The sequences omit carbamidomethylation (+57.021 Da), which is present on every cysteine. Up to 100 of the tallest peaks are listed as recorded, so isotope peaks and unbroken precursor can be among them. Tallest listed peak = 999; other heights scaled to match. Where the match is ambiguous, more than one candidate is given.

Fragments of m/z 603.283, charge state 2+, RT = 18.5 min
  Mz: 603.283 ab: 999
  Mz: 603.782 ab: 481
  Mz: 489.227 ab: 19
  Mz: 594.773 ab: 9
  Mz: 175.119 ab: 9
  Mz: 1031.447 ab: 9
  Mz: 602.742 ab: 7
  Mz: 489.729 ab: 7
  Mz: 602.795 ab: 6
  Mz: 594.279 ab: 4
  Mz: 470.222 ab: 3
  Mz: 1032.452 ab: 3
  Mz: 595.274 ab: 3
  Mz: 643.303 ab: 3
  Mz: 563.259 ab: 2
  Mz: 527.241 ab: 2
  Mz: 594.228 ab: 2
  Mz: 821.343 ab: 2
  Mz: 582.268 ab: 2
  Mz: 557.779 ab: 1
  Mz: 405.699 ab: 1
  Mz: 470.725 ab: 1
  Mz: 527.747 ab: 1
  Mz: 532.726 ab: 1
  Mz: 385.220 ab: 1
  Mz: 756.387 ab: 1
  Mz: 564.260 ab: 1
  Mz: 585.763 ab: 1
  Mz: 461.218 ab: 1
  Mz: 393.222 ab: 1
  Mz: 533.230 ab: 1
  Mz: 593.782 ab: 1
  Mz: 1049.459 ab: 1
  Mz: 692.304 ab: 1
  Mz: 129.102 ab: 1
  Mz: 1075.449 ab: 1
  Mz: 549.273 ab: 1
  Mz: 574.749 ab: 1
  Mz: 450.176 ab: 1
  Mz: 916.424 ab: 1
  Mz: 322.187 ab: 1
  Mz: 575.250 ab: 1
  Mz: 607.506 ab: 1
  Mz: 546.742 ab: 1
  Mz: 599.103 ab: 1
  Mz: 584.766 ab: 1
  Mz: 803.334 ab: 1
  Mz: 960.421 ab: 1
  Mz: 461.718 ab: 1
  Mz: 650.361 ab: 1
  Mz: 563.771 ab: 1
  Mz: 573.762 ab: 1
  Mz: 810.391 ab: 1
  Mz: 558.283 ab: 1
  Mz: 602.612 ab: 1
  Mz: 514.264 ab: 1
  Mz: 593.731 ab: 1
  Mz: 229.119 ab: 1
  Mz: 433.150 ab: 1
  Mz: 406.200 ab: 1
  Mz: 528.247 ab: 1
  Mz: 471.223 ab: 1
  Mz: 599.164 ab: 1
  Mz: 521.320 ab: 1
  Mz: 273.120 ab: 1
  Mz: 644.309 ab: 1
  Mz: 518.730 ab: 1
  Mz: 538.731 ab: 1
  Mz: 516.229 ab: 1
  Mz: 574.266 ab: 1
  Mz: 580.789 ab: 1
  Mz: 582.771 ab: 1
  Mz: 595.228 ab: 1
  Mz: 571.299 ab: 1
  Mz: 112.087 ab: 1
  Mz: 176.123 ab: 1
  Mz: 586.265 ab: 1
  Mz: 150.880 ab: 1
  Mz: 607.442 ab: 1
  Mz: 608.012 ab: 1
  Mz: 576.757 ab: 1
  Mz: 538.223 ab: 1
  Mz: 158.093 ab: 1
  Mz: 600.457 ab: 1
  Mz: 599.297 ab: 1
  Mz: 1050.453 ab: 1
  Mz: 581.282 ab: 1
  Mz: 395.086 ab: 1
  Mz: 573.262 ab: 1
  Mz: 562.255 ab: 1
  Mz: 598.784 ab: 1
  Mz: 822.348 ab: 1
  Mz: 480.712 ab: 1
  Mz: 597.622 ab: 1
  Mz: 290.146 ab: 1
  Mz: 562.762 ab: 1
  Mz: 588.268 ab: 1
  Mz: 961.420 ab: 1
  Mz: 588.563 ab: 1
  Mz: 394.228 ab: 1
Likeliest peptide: IDREELCDR (confidence 99%)
Elemental formula: C47H80N16O19S; Monoisotopic mass: 1204.5506 Da; Backbone bonds with an ion: 8 of 8; Measured neutral mass: 1204.551 Da
What each peak is: 175.12 [y1]; 290.15 [y2]; 450.18 [y3]; 563.26 [y4]; 692.30 [y5]; 821.34 [y6]; 489.23 [y7 2+]; 546.74 [y8 2+]; 229.12 [b2]; 385.22 [b3]; 514.26 [b4]; 643.30 [b5]; 756.39 [b6]; 916.42 [b7]; 1031.45 [b8]; 516.23 [b8 2+]; 158.09 [y1-NH3]; 273.12 [y2-NH3]; 433.15 [y3-NH3]; 803.33 [y6-H2O]; 960.42 [y7-NH3]; 480.71 [y7-NH3 2+]; 1075.45 [y8-NH3]; 538.22 [y8-NH3 2+]; 594.28 [prec-H2O 2+]; 594.77 [prec-NH3 2+]; 603.28 [prec 2+]; 112.09 [imm. R-NH3]; 176.12 [y1 isotope]; 489.73 [y7 2+ isotope]; 564.26 [y4 isotope]; 595.27 [prec-NH3 2+ isotope]; 603.78 [prec 2+ isotope]; 644.31 [b5 isotope]; 822.35 [y6 isotope]; 961.42 [y7-NH3 isotope]; 1032.45 [b8 isotope]

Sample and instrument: Experimental condition: run type: standard. Fragmentation was carried out by HCD. These are synthetic peptides, not a digest.